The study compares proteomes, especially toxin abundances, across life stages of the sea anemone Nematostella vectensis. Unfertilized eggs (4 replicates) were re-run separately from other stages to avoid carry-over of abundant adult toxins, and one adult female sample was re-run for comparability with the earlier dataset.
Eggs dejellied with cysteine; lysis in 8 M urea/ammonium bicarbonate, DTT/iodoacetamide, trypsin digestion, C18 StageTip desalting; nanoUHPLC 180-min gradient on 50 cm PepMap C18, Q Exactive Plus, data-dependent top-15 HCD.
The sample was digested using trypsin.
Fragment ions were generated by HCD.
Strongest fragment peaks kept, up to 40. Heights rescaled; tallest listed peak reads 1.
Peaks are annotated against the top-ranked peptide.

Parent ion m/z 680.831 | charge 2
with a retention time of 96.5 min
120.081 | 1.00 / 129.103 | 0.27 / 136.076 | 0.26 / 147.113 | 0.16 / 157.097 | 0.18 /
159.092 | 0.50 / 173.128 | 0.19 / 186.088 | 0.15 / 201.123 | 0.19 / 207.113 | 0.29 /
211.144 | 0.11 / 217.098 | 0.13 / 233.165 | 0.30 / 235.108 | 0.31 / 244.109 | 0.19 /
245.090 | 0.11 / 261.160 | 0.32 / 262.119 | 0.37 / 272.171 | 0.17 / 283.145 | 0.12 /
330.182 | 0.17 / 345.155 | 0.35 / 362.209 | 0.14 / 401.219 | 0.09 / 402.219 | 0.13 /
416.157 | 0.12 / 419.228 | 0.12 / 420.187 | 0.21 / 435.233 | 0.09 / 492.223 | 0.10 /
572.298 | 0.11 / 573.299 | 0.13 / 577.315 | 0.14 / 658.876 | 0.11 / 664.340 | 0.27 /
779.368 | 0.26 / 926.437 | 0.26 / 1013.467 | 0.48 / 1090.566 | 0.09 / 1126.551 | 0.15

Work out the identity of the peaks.
272.17 y2
435.23 y3
664.34 y5
779.37 y6
1013.47 y8
1126.55 y9
235.11 b2
217.10 b2-H2O
330.18 b3-H2O
207.11 a2
173.13 int SL-CO
201.12 int SL
120.08 Imm-F
136.08 Imm-Y

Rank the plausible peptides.
FSLSFDTQYPR 99%

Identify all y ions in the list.
y2, y3, y5, y6, y8 and y9.